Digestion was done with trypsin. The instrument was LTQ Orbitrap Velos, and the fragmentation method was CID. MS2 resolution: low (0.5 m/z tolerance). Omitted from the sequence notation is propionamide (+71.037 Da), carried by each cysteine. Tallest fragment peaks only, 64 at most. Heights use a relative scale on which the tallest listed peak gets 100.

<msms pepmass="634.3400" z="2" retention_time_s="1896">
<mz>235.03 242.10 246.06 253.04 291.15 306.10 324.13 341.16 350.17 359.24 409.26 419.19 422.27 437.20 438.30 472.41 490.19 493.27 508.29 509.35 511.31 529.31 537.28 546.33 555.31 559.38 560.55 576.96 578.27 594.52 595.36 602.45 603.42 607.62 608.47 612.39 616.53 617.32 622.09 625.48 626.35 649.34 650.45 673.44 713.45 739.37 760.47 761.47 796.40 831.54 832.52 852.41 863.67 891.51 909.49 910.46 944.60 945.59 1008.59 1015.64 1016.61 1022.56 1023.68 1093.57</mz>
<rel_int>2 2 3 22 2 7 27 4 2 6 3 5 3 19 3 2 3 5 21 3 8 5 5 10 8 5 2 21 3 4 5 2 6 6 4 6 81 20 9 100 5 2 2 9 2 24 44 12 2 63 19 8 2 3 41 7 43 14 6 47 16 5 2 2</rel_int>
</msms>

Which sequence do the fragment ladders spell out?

The precursor appears at m/z 634.3400 with charge 2+; its neutral mass is 1266.665 Da.

The y series goes from the C-terminus, and its starting value is water plus a proton (19.018):
y2 246.06: +227.04 = a gap consistent with A + R, or K/Q + V, or L/I + N
y3 359.24: +113.18 = L/I
y4 472.41: +113.17 = L/I
y5 559.38: +86.97 = S
y6 673.44: +114.06 = N
y7 760.47: +87.03 = S
y8 831.54: +71.07 = A
y9 944.60: +113.06 = L/I
y10 1015.64: +71.04 = A
The gap from the last y ion to the whole peptide (MH+) is 252.03, which corresponds to a gap consistent with D + H

From the N-terminus, the b series, with one proton (1.007) as its origin:
b2 253.04: +252.03 = a gap consistent with D + H
b3 324.13: +71.09 = A
b4 437.20: +113.07 = L/I
b5 508.29: +71.09 = A
b6 595.36: +87.07 = S
b8 796.40: +201.04 = a gap consistent with N + S
b9 909.49: +113.09 = L/I
b10 1022.56: +113.07 = L/I
b11 1093.57: +71.01 = A
From the final b ion to the full peptide (MH+, water subtracted): 156.09 = R

From these steps alone: [gap 252.03]ALASNSLLAR. L is written for L/I.

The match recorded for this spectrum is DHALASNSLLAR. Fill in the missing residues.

The gap of 252.03 is DH, calculated 252.086.
Calculated mass 1266.668 Da; observed 1266.665 Da.

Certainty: 99%
Labelled peaks:
ion	m/z
b2-18	235.03
y2	246.06
b2	253.04
b3-18	306.10
b3	324.13
y3	359.24
a4	409.26
b4-18	419.19
b4	437.20
b4 iso1	438.30
y4	472.41
b5-18	490.19
b5	508.29
b5 iso1	509.35
y5	559.38
y5 iso1	560.55
y11^2	576.96
b6	595.36
p-18^2	625.48
y6	673.44
y7	760.47
y7 iso1	761.47
b8	796.40
y8	831.54
y8 iso1	832.52
b9-18	891.51
b9	909.49
b9 iso1	910.46
y9	944.60
y9 iso1	945.59
y10	1015.64
y10 iso1	1016.61
b10	1022.56
b10 iso1	1023.68
b11	1093.57